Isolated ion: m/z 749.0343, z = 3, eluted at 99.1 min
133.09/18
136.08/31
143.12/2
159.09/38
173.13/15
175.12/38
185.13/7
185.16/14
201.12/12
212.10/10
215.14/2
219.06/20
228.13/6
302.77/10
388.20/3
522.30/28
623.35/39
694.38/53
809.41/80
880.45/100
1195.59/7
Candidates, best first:
1. GTAWLDTGTFDSLADATSFIR	90%
Mods: none; Chemical formula: C100H149N25O34; Calculated mass: 2244.0699 Da; Precursor error: +5.0 ppm; Cleavages seen: 7 of 20; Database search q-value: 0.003; Residues the ladder does not order: G1-F10, D11-L13, S18-I20
Assigned peaks: y8 (880.45), y7 (809.41), y6 (694.38), y5 (623.35), y1 (175.12), W immonium (159.09), y4 (522.30), internal-SL-28 (173.13), internal-SL (201.12), b3-18 (212.10), internal-LA (185.13), y11 (1195.59)

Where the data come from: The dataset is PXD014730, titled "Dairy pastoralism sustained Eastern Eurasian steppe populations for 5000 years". Digested with trypsin. Instrument | Q Exactive.